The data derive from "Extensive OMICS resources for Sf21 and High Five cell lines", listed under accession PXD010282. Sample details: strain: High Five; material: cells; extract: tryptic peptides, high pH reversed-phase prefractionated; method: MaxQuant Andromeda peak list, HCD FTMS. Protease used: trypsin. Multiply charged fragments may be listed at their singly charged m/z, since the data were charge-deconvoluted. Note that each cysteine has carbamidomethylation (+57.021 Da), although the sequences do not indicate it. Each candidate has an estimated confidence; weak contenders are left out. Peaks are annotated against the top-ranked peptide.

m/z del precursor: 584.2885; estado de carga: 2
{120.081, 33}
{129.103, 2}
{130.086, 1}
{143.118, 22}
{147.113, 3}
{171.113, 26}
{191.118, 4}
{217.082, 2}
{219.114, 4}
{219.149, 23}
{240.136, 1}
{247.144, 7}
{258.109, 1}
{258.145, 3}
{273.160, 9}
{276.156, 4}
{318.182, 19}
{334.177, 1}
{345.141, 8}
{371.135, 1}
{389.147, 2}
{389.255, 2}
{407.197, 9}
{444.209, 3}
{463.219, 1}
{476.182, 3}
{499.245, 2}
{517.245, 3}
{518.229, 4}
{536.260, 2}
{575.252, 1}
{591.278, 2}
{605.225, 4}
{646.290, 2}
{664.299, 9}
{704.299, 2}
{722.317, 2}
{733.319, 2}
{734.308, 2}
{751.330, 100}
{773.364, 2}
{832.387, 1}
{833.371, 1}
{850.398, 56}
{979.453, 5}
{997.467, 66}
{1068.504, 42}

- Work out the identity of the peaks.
  y1 +K at 147.11, y2 +E at 276.16, y3 +M at 407.20, y5 +EQ at 664.30, y6 +S at 751.33, y7 +V at 850.40, y8 +F at 997.47, y9 +A at 1068.50, b2 +VA at 171.11, b3 +F at 318.18, y1-H2O at 129.10, y1-NH3 at 130.09, y2-H2O at 258.15, y4-H2O at 517.25, y4-NH3 at 518.23, y5-H2O at 646.29, y6-H2O at 733.32, y6-NH3 at 734.31, y7-H2O at 832.39, y7-NH3 at 833.37, y8-H2O at 979.45, a2 at 143.12, AF-CO internal at 191.12, SE internal at 217.08, AF internal at 219.11, FV-CO internal at 219.15, FV internal at 247.14, EQ internal at 258.11, FVS internal at 334.18, SEQ internal at 345.14, EQM internal at 389.15, VSEQ internal at 444.21, FVSE internal at 463.22, SEQM internal at 476.18, Imm-F at 120.08

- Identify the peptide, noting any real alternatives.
  VAFVSEQMEK
How sure: 99%